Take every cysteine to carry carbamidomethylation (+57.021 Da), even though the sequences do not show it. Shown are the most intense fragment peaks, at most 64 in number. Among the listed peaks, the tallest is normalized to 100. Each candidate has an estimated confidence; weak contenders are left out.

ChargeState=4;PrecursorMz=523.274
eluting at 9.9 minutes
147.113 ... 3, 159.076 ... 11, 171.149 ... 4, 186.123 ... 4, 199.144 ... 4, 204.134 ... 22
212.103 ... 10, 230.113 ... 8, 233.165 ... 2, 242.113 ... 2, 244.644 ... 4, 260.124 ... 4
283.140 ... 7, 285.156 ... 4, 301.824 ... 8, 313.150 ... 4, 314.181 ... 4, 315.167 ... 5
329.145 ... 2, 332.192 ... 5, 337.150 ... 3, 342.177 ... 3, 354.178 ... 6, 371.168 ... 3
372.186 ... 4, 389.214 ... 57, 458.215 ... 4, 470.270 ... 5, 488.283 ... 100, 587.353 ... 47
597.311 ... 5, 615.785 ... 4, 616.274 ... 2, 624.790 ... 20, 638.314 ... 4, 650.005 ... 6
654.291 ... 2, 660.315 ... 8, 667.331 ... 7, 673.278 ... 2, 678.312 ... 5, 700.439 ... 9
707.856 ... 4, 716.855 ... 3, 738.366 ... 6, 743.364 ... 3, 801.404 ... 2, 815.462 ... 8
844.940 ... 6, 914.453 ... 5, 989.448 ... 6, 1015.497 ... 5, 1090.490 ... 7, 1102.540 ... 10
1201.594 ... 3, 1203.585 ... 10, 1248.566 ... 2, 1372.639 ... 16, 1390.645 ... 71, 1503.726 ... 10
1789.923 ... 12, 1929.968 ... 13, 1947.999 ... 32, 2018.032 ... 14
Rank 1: AASATSTKKDGEQDLVVGQGK (99%)
Intensity explained: 74%; Species: Sordaria macrospora
Explained peaks:
147.113 ... 3 [y1], 159.076 ... 11 [int. AS], 171.149 ... 4 [int. VV-CO], 186.123 ... 4 [y2-H2O], 199.144 ... 4 [int. VV], 204.134 ... 22 [y2]
212.103 ... 10 [b3-H2O], 230.113 ... 8 [b3], 233.165 ... 2 [?], 242.113 ... 2 [int. SAT-H2O], 244.644 ... 4 [y5^2], 260.124 ... 4 [int. SAT]
283.140 ... 7 [b4-H2O], 285.156 ... 4 [int. VGQ], 301.824 ... 8 [?], 313.150 ... 4 [?], 314.181 ... 4 [y3-H2O], 315.167 ... 5 [y3-NH3]
329.145 ... 2 [?], 332.192 ... 5 [y3], 337.150 ... 3 [?], 342.177 ... 3 [int. VGQG], 354.178 ... 6 [?], 371.168 ... 3 [?]
372.186 ... 4 [y4-NH3], 389.214 ... 57 [y4], 458.215 ... 4 [?], 470.270 ... 5 [?], 488.283 ... 100 [y5], 587.353 ... 47 [y6]
597.311 ... 5 [y17^3], 615.785 ... 4 [?], 616.274 ... 2 [?], 624.790 ... 20 [?], 638.314 ... 4 [b13^2], 650.005 ... 6 [y19^3]
654.291 ... 2 [?], 660.315 ... 8 [?], 667.331 ... 7 [?], 673.278 ... 2 [?], 678.312 ... 5 [?], 700.439 ... 9 [y7]
707.856 ... 4 [?], 716.855 ... 3 [?], 738.366 ... 6 [?], 743.364 ... 3 [b15-H2O^2], 801.404 ... 2 [?], 815.462 ... 8 [y8]
844.940 ... 6 [y16^2], 914.453 ... 5 [?], 989.448 ... 6 [?], 1015.497 ... 5 [?], 1090.490 ... 7 [?], 1102.540 ... 10 [?]
1201.594 ... 3 [?], 1203.585 ... 10 [?], 1248.566 ... 2 [?], 1372.639 ... 16 [b14-H2O], 1390.645 ... 71 [b14], 1503.726 ... 10 [b15]
1789.923 ... 12 [y17], 1929.968 ... 13 [?], 1947.999 ... 32 [y19], 2018.032 ... 14 [?]

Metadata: Sampled organism(s): Sordaria macrospora. Experimental condition: strain: R19027 (wild type); genotype: wild type; genome: PRJNA391581; material: mycelium; time: 7 days; medium: BMM liquid medium; method: trypsin digestion, pH 8. Peptides were produced with trypsin as the protease.